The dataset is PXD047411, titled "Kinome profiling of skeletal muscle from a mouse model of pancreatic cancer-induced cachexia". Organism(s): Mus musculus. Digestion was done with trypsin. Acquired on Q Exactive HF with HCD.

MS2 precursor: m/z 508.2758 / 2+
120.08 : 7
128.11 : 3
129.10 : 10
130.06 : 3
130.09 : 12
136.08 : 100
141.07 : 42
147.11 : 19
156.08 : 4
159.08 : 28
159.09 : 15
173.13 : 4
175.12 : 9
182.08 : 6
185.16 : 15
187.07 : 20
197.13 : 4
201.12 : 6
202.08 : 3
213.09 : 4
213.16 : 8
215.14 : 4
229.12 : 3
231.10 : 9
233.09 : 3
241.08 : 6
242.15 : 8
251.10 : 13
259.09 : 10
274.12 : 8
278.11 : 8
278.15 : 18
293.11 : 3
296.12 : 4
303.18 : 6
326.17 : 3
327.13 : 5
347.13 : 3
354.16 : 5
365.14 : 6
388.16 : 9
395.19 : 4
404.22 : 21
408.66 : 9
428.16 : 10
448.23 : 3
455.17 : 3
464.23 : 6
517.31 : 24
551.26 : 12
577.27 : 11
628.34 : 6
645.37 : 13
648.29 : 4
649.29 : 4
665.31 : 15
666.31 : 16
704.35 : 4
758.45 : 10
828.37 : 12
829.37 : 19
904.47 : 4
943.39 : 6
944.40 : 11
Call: QELQITAGR
Reliability: 0.90
Elemental formula: C42H74N14O15; Theoretical neutral mass: 1014.5458 Da; Mass error: -8.6 ppm; Bonds covered: 6 of 8; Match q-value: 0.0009; Observed mass: 1014.537 Da; Termini: one end was not made by the enzyme; Order not shown by the fragments: Q1-E2, A7-G8
Fragment annotation: y1 (175.12) | b2-NH3 (241.08) | y3 (303.18) | b3-NH3 (354.16) | y4 (404.22) | y5 (517.31) | y6-NH3 (628.34) | y6 (645.37) | y7 (758.45)